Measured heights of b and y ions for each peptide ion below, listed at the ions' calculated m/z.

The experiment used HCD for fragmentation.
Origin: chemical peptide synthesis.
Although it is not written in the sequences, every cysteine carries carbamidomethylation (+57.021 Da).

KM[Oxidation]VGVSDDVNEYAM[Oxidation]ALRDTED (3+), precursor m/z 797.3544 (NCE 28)
#1 134.0448 → 31 "y1"
#2 263.0874 → 23 "y2"
#3 276.1376 → 8 "b2"
#4 375.2061 → 15 "b3"
#5 424.6945 → 15 "b8 2+"
#6 474.2288 → 15 "b9 2+"
#7 483.7135 → 8 "y8 2+"
#8 519.2321 → 15 "y9 2+"
#9 531.2960 → 38 "b5"
#10 595.7715 → 85 "b11 2+"
#11 600.7637 → 15 "y10 2+"
#12 635.2631 → 100 "y5"
#13 677.3032 → 15 "b12 2+"
#14 712.8218 → 38 "b13 2+"
#15 733.3549 → 15 "b7"
#16 748.3472 → 62 "y6"
#17 786.3395 → 23 "b14 2+"
#18 819.3843 → 77 "y7"
#19 821.8580 → 15 "b15 2+"
#20 848.3818 → 69 "b8"
#21 947.4503 → 77 "b9"
#22 956.4506 → 31 "b17 2+"
#23 966.4197 → 77 "y8"
#24 1013.9641 → 23 "b18 2+"
#25 1037.4568 → 85 "y9"
#26 1061.4932 → 23 "b10"
#27 1064.4879 → 46 "b19 2+"
#28 1190.5358 → 54 "b11"
#29 1200.5201 → 38 "y10"

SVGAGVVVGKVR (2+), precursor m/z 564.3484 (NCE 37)
#1 175.1190 → 15 "y1"
#2 187.1077 → 41 "b2"
#3 244.1292 → 52 "b3"
#4 274.1874 → 6 "y2"
#5 315.1663 → 5 "b4"
#6 329.2239 → 9 "y6 2+"
#7 372.1878 → 5 "b5"
#8 378.7581 → 3 "y7 2+"
#9 402.2823 → 5 "y3"
#10 407.2689 → 9 "y8 2+"
#11 442.7874 → 6 "y9 2+"
#12 459.3038 → 42 "y4"
#13 471.2982 → 14 "y10 2+"
#14 520.8324 → 3 "y11 2+"
#15 558.3722 → 56 "y5"
#16 657.4406 → 83 "y6"
#17 756.5090 → 15 "y7"
#18 813.5305 → 58 "y8"
#19 884.5676 → 14 "y9"
#20 941.5891 → 100 "y10"

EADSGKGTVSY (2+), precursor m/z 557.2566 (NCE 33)
#1 182.0812 → 100 "y1"
#2 201.0870 → 14 "b2"
#3 269.1132 → 75 "y2"
#4 588.2624 → 4 "b6"
#5 711.3672 → 12 "y7"
#6 746.3315 → 8 "b8"
#7 798.3992 → 8 "y8"
#8 845.4000 → 7 "b9"
#9 913.4261 → 19 "y9"
#10 932.4319 → 4 "b10"
#11 984.4633 → 4 "y10"